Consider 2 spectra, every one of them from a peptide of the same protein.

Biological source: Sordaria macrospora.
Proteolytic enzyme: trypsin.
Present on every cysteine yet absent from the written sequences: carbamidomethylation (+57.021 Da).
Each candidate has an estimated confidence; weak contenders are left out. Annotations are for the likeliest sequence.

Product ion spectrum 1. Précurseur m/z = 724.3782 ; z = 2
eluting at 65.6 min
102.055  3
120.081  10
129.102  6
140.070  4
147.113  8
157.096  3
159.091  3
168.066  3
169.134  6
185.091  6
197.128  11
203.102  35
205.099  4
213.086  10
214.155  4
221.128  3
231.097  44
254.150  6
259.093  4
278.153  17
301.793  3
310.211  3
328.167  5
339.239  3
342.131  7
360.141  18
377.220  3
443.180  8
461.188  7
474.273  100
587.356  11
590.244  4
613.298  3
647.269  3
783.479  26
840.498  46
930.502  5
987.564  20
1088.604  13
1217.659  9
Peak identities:
147.113 y1
278.153 y2
377.220 y3
474.273 y4
587.356 y5
783.479 y7
840.498 y8
987.564 y9
1088.604 y10
1217.659 y11
231.097 b2
360.141 b3
461.188 b4
129.102 y1-18
213.086 b2-18
342.131 b3-18
443.180 b4-18
590.244 b5-18
647.269 b6-18
203.102 a2
169.134 int(PV-28)
197.128 int(PV)
254.150 int(GPV)
259.093 int(EE)
310.211 int(PVI)
328.167 int(PVM)
102.055 Imm-E
120.081 Imm-F
Peptide candidates:
1. TEETFGPVIPVMK	0.99

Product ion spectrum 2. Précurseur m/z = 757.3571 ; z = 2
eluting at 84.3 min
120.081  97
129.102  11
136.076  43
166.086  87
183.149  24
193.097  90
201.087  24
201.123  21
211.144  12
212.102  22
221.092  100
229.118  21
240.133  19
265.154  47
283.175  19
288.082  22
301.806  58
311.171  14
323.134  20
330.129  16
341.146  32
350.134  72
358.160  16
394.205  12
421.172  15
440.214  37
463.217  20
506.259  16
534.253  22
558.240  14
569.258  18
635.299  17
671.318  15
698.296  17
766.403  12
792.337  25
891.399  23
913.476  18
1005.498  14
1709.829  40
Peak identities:
166.086 y1
265.154 y2
221.092 b2
350.134 b3
463.217 b4
534.253 b5
792.337 b7
891.399 b8
193.097 a2
506.259 a5
201.087 int(AE)
201.123 int(TV)
229.118 int(EV)
330.129 int(AEE)
358.160 int(EEV)
120.081 Imm-F
136.076 Imm-Y
Peptide candidates:
1. GYELAEEVEAGTVF	0.99

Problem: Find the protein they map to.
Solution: aldehyde dehydrogenase (NAD(+)) (SMACR_03754, A0A8S8ZIJ7).

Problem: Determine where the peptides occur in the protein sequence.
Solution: TEETFGPVIPVMK (366-378), GYELAEEVEAGTVF (408-421).

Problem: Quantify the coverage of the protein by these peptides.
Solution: 27 of 467 residues (6%).